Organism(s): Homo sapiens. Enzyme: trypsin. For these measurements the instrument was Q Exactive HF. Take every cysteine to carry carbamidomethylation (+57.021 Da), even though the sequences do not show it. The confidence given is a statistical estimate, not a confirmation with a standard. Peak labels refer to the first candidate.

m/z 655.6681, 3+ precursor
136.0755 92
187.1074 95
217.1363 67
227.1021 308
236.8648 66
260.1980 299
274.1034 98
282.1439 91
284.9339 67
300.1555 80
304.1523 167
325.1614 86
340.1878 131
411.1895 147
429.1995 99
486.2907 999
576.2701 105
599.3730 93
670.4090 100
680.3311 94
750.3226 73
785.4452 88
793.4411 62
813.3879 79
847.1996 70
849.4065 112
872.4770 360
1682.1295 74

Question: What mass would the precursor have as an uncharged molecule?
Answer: 1963.982 Da, found by subtracting 1.00728 from the m/z and multiplying the difference by 3.

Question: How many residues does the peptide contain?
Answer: 17 residues in total.

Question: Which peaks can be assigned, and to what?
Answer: 260.1980 y2; 486.2907 y4; 599.3730 y5; 670.4090 y6; 785.4452 y7; 872.4770 y8; 187.1074 b2; 849.4065 b7; 227.1021 PE internal; 274.1034 SDA internal; 282.1439 EK[+42.0106]-H2O internal; 300.1555 EK[+42.0106] internal; 340.1878 IPE internal; 411.1895 EEK[+42.0106]-H2O internal; 429.1995 EEK[+42.0106] internal; 576.2701 FEEK[+42.0106] internal

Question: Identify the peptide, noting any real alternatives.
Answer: VSSFEEK[+42.0106]MISDAIPELK
Match confidence: 0.98
Next best: none in contention

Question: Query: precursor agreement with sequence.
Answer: A theoretical m/z of 655.6677 puts the error at +0.6 ppm.

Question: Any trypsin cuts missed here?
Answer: No.

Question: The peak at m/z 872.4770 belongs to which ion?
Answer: The signal at m/z 872.4770 corresponds to y8, namely the last 8 residues (SDAIPELK), charge 1+.

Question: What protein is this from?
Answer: Malate dehydrogenase, mitochondrial (MDH2, P40926), residues 308 to 324.